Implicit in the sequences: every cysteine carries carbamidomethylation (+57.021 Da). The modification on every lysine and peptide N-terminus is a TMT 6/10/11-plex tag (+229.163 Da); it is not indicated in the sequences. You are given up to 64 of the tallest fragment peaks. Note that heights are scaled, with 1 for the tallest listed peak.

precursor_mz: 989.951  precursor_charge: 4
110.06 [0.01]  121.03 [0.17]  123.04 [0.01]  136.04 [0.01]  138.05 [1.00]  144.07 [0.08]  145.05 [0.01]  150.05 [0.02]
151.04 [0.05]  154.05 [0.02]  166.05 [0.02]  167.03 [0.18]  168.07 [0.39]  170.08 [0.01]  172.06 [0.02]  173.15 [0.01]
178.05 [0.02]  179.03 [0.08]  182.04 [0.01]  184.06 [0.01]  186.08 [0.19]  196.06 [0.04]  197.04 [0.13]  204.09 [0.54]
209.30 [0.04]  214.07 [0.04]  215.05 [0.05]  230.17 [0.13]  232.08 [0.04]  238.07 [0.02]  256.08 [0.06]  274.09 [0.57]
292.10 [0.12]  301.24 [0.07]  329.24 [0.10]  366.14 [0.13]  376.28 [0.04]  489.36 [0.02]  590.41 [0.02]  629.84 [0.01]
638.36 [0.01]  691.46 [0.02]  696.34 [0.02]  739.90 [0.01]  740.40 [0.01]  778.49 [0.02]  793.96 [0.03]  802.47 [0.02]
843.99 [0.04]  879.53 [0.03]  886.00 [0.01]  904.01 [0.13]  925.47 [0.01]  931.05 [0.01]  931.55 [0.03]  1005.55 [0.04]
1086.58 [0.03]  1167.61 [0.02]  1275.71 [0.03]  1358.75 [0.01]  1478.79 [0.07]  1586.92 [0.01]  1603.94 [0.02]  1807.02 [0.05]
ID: VPGNQTSTTLK carrying about 2353 Da of N-glycan of unsettled composition
ID confidence: 90%
Explained peaks:
  376.28 y1+
  489.36 y2+
  590.41 y3+
  691.46 y4+
  778.49 y5+
  879.53 y6+
  1275.71 y10+
  638.36 y10++
  329.24 b1+
  629.84 y10-NH3++
  301.24 a1+
  138.05 HexNAc fragment
  144.07 HexNAc fragment
  168.07 HexNAc-2H2O
  186.08 HexNAc-H2O
  204.09 HexNAc
  366.14 HexHexNAc
  802.47 Y0++
  904.01 Y1++
  1005.55 Y2++
  1086.58 Y3++
  1167.61 Y4++
  1603.94 Y0+
  1807.02 Y1+
  230.17 intact tag

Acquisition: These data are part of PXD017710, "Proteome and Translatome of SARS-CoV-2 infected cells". The analysed material came from Homo sapiens. Conditions of this sample: run type: fraction series; material: cells; fraction: 3. Digestion: trypsin. MS/MS on Q Exactive HF, fragmentation by HCD.